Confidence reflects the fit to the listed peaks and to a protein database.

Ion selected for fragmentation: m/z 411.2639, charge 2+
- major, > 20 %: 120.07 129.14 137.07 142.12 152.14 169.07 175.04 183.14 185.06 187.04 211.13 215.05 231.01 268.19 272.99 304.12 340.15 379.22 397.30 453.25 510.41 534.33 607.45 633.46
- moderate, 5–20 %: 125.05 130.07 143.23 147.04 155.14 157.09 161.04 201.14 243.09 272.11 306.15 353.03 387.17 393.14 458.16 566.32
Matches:
1) LTPLELK[+8.0142]	50%
2) LTPLEIK[+8.0142]	50%
These differ only by I and L, which have the same mass.
Neutral mass: 820.513 Da
Peak identities for the first candidate: y1-H2O = 137.07 | y1 = 155.14 | a2 = 187.04 | b2 = 215.05 | y2 = 268.19 | y3-H2O = 379.22 | y3 = 397.30 | y4 = 510.41 | y5 = 607.45

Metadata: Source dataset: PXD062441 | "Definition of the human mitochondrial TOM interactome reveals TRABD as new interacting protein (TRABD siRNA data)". Organism: Homo sapiens. Experimental condition: strain: HEK293 Flp-In T-REx; material: whole cell lysate; medium: SILAC DMEM high glucose with 10% dialyzed FBS; time: 72 h after siRNA transfection; silac mix: TRABD siRNA versus non-targeting siRNA. Protease: trypsin. The measurements used Orbitrap Ascend as the mass spectrometer and HCD for fragmentation. MS2 resolution: low (0.5 m/z tolerance).